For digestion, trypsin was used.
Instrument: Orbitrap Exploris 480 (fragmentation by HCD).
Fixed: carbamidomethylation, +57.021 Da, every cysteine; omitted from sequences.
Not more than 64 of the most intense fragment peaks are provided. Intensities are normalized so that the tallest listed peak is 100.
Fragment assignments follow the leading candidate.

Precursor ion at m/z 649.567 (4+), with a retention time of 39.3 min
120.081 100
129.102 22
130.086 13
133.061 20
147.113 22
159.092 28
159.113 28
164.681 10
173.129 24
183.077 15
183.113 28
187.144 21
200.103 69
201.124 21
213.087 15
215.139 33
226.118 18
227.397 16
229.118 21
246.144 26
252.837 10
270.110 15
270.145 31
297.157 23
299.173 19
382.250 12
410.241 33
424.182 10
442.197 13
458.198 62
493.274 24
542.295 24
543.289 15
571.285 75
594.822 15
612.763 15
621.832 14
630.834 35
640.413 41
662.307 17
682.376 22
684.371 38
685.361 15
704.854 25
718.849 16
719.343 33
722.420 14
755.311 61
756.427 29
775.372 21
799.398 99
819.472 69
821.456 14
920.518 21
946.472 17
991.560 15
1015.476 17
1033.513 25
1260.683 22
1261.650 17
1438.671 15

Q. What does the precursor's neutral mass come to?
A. That works out to 2594.239 Da: (m/z − 1.00728) × 4.

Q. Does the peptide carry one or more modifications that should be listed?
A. No, nothing to report.

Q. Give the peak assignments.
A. imm(F) (120.081); y1-H2O (129.102); y1-NH3 (130.086); y1 (147.113); DI-CO internal (201.124); PD internal (213.087); DI internal (229.118); PDG internal (270.110); ATP internal (270.145); y7++ (410.241); PDGAT internal (442.197); b4 (458.198); a5 (543.289); b5 (571.285); y12-H2O++ (621.832); y12++ (630.834); b6 (684.371); y6 (722.420); b7 (799.398); y7 (819.472); y8 (920.518); b8 (946.472); y9 (991.560); b9-H2O (1015.476)

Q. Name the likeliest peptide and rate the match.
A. RGEDIIDFSMGNPDGATPPHIVEK (99%)

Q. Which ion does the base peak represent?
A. At m/z 120.081 the ion is imm(F), which denotes the immonium ion of phenylalanine.